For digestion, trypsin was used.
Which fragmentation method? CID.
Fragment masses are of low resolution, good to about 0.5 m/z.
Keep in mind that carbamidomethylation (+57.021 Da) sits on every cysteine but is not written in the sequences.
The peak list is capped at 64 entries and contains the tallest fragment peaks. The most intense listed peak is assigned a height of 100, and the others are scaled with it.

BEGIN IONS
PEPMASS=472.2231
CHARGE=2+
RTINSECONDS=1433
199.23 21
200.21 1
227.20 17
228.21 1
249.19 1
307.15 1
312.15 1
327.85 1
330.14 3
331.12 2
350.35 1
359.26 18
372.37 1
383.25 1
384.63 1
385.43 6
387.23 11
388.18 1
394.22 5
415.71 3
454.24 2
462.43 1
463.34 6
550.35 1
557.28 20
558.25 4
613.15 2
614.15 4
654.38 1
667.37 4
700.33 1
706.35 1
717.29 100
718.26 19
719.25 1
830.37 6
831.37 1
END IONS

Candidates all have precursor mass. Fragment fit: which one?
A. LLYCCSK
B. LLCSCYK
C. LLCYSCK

The answer is C. b and y ions matched in the spectrum: 7 for A, 7 for B and 10 for C.

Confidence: firm
Ion assignments:
y3 394.22
y4 557.28
y5 717.29
y6 830.37
y6++ 415.71
b2 227.20
b3 387.23
a2 199.23
a3 359.26
parent-H2O++ 463.34
b3 isotope 388.18
y4 isotope 558.25
y5 isotope 718.26
y6 isotope 831.37